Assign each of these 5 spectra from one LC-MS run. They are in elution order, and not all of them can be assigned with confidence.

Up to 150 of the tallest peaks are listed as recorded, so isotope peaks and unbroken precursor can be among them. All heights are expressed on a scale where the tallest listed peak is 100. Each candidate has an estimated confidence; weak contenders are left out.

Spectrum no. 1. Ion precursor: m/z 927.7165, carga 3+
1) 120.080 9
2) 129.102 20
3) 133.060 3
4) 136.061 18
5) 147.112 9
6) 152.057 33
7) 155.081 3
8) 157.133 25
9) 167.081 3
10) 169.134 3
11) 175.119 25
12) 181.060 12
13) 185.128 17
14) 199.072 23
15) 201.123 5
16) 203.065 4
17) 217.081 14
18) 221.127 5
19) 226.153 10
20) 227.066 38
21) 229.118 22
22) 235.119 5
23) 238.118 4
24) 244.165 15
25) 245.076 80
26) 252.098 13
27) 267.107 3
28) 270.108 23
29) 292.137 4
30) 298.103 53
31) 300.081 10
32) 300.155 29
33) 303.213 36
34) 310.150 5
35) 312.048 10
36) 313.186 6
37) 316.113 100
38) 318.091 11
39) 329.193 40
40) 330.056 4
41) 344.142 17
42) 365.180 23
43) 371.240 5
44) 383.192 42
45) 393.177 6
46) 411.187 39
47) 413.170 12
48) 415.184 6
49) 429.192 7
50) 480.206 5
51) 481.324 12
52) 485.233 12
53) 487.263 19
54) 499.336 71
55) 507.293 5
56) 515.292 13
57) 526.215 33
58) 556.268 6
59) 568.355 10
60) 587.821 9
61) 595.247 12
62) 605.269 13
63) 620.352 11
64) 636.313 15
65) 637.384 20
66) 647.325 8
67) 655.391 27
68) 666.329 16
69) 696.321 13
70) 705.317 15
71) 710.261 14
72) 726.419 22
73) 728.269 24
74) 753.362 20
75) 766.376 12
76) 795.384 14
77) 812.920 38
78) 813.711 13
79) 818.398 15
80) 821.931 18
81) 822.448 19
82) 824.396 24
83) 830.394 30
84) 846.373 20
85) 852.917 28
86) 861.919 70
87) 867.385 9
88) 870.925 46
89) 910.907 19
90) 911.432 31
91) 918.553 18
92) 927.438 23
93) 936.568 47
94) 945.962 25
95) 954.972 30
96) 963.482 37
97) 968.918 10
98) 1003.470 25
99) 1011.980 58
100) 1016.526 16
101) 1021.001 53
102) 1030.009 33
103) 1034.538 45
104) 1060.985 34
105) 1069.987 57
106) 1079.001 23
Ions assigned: y_1 at 147.112, y_2 at 303.213, y_4 at 499.336, y_5 at 666.329, y_6 at 753.362, y_7 at 824.396, y_9 at 1034.538, y_12 2+ at 705.317, b_2 at 245.076, b_3 at 316.113, b_4 at 429.192, y_1-H2O at 129.102, y_4-H2O at 481.324, y_5-H3PO4 at 568.355, y_6-H3PO4 at 655.391, y_7-H3PO4 at 726.419, y_9-H3PO4 at 936.568, y_9-H2O at 1016.526, y_12-H2O 2+ at 696.321, b_2-H2O at 227.066, b_3-H2O at 298.103, b_4-H2O at 411.187, b_5-H2O at 526.215, b_7-H2O at 728.269, a_2 at 217.081, int(DDS-H2O) at 300.081, int(DAL) at 300.155, int(DDS) at 318.091, int(LDD) at 344.142, int(DALD) at 415.184
First choice: EDALDDSVSSSS(+79.97)VHAS(+79.97)PLASS(+79.97)PVRK
How sure: 0.30
Next best: EDALDDSVS(+79.97)SSSVHAS(+79.97)PLASS(+79.97)PVRK - 0.20; EDALDDSVSSS(+79.97)SVHAS(+79.97)PLASS(+79.97)PVRK - 0.15; EDALDDSVSS(+79.97)SSVHAS(+79.97)PLASS(+79.97)PVRK - 0.10; other - 0.25

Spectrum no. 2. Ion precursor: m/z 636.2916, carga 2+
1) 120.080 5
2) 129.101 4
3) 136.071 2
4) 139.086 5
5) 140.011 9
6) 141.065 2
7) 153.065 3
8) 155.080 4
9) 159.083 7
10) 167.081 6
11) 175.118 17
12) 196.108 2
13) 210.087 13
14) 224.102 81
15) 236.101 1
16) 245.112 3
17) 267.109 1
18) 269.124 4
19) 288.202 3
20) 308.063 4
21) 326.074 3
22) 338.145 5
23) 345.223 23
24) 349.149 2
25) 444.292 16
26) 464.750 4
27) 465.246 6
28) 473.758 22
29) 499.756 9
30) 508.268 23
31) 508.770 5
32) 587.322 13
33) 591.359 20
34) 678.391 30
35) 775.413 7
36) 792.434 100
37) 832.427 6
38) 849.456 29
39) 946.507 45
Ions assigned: y_1 at 175.118, y_2 at 288.202, y_3 at 345.223, y_4 at 444.292, y_5 at 591.359, y_6 at 678.391, y_7 at 792.434, y_8 at 849.456, y_9 at 946.507, y_9 2+ at 473.758, b_3 at 326.074, y_7-NH3 at 775.413, y_8-NH3 at 832.427, y_9-H2O 2+ at 464.750, y_9-NH3 2+ at 465.246, y_10-H3PO4 2+ at 508.268, b_2-H2O at 141.065, b_3-H2O at 308.063, int(PG) at 155.080, int(PGN) at 269.124, int(NSF) at 349.149, F immonium at 120.080, y_10-H3PO4 2+ 13C at 508.770
First choice: ASS(+79.97)PGNSFVGLR
How sure: 0.90
Next best: AS(+79.97)SPGNSFVGLR - 0.05
Precursor error: -1.6 ppm | Share of listed intensity explained: 70% | Backbone bonds with an ion: 9 of 11 | Taxon: Homo sapiens | Termini: one end was not made by the enzyme | Residues the ladder does not order: A1-S3

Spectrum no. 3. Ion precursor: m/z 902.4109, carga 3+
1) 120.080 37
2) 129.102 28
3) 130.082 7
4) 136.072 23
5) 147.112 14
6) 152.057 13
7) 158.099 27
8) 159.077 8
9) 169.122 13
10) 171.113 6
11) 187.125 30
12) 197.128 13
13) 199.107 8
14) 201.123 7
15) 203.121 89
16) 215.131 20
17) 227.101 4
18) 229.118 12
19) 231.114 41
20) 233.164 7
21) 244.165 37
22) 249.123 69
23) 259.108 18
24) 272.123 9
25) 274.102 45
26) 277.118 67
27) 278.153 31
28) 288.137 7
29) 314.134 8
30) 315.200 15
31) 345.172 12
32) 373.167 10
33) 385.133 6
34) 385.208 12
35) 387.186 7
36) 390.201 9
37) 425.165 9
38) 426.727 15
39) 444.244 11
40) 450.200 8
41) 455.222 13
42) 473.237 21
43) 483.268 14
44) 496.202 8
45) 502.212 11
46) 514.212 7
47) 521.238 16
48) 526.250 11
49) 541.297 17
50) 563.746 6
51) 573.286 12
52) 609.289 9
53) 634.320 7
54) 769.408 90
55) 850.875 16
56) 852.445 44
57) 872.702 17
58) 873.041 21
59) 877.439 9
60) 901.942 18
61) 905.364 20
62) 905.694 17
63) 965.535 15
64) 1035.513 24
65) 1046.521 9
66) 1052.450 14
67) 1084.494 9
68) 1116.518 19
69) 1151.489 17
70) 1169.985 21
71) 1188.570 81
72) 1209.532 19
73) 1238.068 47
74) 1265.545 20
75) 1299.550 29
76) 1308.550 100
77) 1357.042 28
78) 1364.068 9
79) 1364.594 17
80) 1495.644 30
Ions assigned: y_1 at 147.112, y_2 at 244.165, y_3 at 315.200, y_4 at 444.244, y_5 at 573.286, y_7 at 769.408, y_7 2+ at 385.208, y_18 2+ at 1084.494, y_20 2+ at 1209.532, y_21 2+ at 1238.068, b_2 at 231.114, b_3 at 288.137, b_9 2+ at 473.237, b_13 at 1495.644, y_1-H2O at 129.102, y_8-H3PO4 at 852.445, y_8-H3PO4 2+ at 426.727, y_9-H3PO4 at 965.535, y_9-H3PO4 2+ at 483.268, y_18-H3PO4 2+ at 1035.513, a_2 at 203.121, int(EFL) at 390.201, int(PVEEA) at 526.250, F immonium at 120.080
First choice: MVGSYGPRPEEYEFLT(+79.97)PVEEAPK
How sure: 0.99
Precursor error: -0.9 ppm | Share of listed intensity explained: 38% | Backbone bonds with an ion: 11 of 22 | Taxon: Homo sapiens | Termini: one end was not made by the enzyme | Residues the ladder does not order: M1-V2, S4-Y5, G6-P9, E10-E13, F14-T16, P17-V18

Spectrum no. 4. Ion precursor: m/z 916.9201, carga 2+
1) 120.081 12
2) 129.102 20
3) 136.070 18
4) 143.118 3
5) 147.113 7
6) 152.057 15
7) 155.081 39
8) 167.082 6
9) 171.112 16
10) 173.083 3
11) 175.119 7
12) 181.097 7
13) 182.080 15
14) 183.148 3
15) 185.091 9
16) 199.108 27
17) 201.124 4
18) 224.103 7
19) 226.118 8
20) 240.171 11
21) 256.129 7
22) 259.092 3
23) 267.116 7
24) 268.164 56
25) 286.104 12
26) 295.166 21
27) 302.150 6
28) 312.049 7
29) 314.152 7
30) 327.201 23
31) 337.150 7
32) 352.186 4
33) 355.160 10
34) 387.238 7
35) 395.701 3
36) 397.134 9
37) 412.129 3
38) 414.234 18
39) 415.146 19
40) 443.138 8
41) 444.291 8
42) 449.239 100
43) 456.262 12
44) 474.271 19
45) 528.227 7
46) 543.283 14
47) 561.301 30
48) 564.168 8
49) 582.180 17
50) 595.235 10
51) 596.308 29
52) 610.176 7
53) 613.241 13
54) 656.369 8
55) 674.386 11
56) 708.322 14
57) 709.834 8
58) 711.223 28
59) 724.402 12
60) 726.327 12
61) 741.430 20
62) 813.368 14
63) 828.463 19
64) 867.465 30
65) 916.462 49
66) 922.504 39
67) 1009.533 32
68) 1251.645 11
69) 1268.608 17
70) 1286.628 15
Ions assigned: y_1 at 182.080, y_2 at 295.166, y_3 at 352.186, y_4 at 449.239, y_5 at 596.308, y_6 at 724.402, y_8 at 922.504, y_9 at 1009.533, b_2 at 199.108, b_5 at 582.180, b_6 at 711.223, b_2-H2O at 181.097, b_4-H3PO4 at 355.160, b_5-H2O at 564.168, b_6-H3PO4 at 613.241, b_7-H3PO4 at 726.327, b_8-H3PO4 at 813.368, b_12-H3PO4 at 1286.628, a_2 at 171.112, int(PG) at 155.081, int(SP-H2O) at 167.082, int(SP) at 185.091, int(IS) at 201.124, int(EE) at 259.092, int(PGL) at 268.164, int(FPG) at 302.150, int(PTK) at 327.201, int(SPTK) at 414.234, int(PTKF) at 474.271, int(PS(+79.97)SEE) at 610.176, F immonium at 120.081
First choice: TPS(+79.97)SEEISPTKFPGLY
How sure: 0.45
Next best: T(+79.97)PSSEEISPTKFPGLY - 0.30; TPSS(+79.97)EEISPTKFPGLY - 0.25
Taxon: Homo sapiens

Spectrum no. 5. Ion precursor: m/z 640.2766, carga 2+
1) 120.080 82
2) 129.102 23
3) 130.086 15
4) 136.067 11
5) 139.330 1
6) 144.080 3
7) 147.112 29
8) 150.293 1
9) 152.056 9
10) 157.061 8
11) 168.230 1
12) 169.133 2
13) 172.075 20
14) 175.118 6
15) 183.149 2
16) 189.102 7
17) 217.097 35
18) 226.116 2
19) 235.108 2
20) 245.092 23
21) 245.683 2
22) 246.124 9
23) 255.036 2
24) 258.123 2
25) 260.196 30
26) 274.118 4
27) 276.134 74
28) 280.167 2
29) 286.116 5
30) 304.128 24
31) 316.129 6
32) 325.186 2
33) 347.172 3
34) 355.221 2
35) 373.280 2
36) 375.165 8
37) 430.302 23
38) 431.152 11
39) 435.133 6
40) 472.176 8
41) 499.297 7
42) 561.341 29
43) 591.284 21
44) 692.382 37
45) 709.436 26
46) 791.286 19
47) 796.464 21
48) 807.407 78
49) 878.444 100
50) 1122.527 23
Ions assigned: y_1 at 147.112, y_2 at 260.196, y_3 at 373.280, y_4 at 430.302, y_5 at 561.341, y_6 at 692.382, y_7 at 807.407, y_8 at 878.444, b_2 at 255.036, y_1-H2O at 129.102, y_1-NH3 at 130.086, b_2-H3PO4 at 157.061, b_3-H3PO4 at 304.128, b_4-H3PO4 at 375.165, p-H3PO4 2+ at 591.284, int(DMMG) at 435.133, F immonium at 120.080
First choice: SS(+79.97)FADMMGILK
How sure: 0.75
Next best: S(+79.97)SFADMMGILK - 0.25
Taxon: Homo sapiens

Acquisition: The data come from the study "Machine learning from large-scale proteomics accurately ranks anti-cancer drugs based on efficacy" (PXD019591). Sampled organism(s): Homo sapiens. Peptides were produced with trypsin as the protease. Recorded on Q Exactive Plus.